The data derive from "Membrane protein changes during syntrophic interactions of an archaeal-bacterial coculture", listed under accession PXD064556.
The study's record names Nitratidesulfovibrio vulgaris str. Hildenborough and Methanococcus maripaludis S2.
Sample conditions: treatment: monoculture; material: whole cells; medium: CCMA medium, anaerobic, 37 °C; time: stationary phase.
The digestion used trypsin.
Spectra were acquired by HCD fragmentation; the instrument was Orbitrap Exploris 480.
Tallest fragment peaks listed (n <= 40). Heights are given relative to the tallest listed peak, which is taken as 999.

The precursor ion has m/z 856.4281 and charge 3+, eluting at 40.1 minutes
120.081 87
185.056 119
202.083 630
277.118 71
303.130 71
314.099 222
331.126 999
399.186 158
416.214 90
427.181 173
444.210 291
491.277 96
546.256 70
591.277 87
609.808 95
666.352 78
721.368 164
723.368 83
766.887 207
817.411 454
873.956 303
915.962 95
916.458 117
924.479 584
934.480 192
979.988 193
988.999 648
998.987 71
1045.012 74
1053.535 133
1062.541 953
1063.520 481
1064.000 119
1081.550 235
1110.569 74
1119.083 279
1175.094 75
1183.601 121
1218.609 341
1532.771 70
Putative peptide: SNELFETLTSNIHFNVTEMGRK [almost certain]
Mods: none
Formula: C111H175N31O37S
Error: +5.4 ppm
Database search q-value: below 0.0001
From protein: Conserved archaeal protein (MMP0141, Q6M0X7)
Position in protein: 2-23
Organism: Methanococcus maripaludis
Observed mass: 2566.262 Da
Order not fixed by the main ion series: S1-N2, L8-T9, N15-V16, T17-E18, M19-K22
Fragment matches:
120.081 87 Imm-F
185.056 119 b2-NH3
202.083 630 b2
277.118 71 int(FE)
303.130 71 a3
314.099 222 b3-NH3
331.126 999 b3
399.186 158 unassigned
416.214 90 a4
427.181 173 b4-NH3
444.210 291 b4
491.277 96 y4
546.256 70 unassigned
591.277 87 b5
609.808 95 y10(2+)
666.352 78 y11(2+)
721.368 164 y6
723.368 83 y12(2+)
766.887 207 y13(2+)
817.411 454 unassigned
873.956 303 y15(2+)
915.962 95 y16-NH3(2+)
916.458 117 y16-NH3(2+)+i
924.479 584 y16(2+)
934.480 192 y8
979.988 193 y17-H2O(2+)
988.999 648 y17(2+)
998.987 71 unassigned
1045.012 74 unassigned
1053.535 133 y18-H2O(2+)
1062.541 953 y18(2+)
1063.520 481 unassigned
1064.000 119 unassigned
1081.550 235 y9
1110.569 74 y19-NH3(2+)
1119.083 279 y19(2+)
1175.094 75 y20-NH3(2+)
1183.601 121 y20(2+)
1218.609 341 y10
1532.771 70 y13